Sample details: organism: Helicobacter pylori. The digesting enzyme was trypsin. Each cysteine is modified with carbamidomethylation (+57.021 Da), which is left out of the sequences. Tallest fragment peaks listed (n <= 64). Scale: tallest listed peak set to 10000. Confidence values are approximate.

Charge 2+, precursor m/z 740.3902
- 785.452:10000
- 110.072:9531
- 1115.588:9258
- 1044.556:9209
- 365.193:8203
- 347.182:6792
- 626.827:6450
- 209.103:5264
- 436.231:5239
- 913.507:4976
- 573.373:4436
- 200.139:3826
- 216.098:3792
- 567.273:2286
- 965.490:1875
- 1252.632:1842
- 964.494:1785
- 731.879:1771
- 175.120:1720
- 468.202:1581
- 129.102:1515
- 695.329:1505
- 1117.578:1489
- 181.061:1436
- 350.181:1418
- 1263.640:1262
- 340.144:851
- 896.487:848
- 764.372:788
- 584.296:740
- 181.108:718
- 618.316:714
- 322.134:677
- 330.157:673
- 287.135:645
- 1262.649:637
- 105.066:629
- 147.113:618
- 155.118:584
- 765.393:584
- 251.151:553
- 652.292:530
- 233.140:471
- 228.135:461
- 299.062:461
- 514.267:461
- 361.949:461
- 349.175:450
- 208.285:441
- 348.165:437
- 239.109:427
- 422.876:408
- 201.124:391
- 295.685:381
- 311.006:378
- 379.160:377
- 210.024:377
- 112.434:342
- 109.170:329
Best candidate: NIHAMQPDAIITR - secure, 99%
Mods: none; Calculated monoisotopic mass: 1478.7664 Da; Mass error: -0.4 ppm; Backbone bonds with an ion: 7 of 12; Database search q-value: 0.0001; Protein: Aspartate carbamoyltransferase catalytic subunit (pyrB, O25716); Residues the ladder does not order: N1-I2, P7-D8, A9-T12
Fragment assignments:
- 785.452:10000 [y7+]
- 110.072:9531 [imm. H]
- 1115.588:9258 [y10+]
- 1044.556:9209 [y9+]
- 365.193:8203 [b3+]
- 347.182:6792 [b3-H2O+]
- 626.827:6450 [y11++]
- 209.103:5264 [int HA]
- 436.231:5239 [b4+]
- 913.507:4976 [y8+]
- 573.373:4436 [y5+]
- 200.139:3826 [a2+]
- 216.098:3792 [unassigned]
- 567.273:2286 [b5+]
- 965.490:1875 [unassigned]
- 1252.632:1842 [y11+]
- 964.494:1785 [unassigned]
- 731.879:1771 [prec-NH3++]
- 175.120:1720 [y1+]
- 468.202:1581 [int HAMQ]
- 129.102:1515 [unassigned]
- 695.329:1505 [b6+]
- 1117.578:1489 [unassigned]
- 181.061:1436 [unassigned]
- 350.181:1418 [unassigned]
- 1263.640:1262 [unassigned]
- 340.144:851 [int HAM]
- 896.487:848 [y8-NH3+]
- 764.372:788 [unassigned]
- 584.296:740 [unassigned]
- 181.108:718 [int HA-CO]
- 618.316:714 [y11-NH3++]
- 322.134:677 [unassigned]
- 330.157:673 [unassigned]
- 287.135:645 [unassigned]
- 1262.649:637 [unassigned]
- 105.066:629 [unassigned]
- 147.113:618 [unassigned]
- 155.118:584 [unassigned]
- 765.393:584 [unassigned]
- 251.151:553 [int IH]
- 652.292:530 [unassigned]
- 233.140:471 [unassigned]
- 228.135:461 [b2+]
- 299.062:461 [unassigned]
- 514.267:461 [y9-NH3++]
- 361.949:461 [unassigned]
- 349.175:450 [unassigned]
- 208.285:441 [unassigned]
- 348.165:437 [b6++]
- 239.109:427 [unassigned]
- 422.876:408 [unassigned]
- 201.124:391 [unassigned]
- 295.685:381 [unassigned]
- 311.006:378 [unassigned]
- 379.160:377 [unassigned]
- 210.024:377 [unassigned]
- 112.434:342 [unassigned]
- 109.170:329 [unassigned]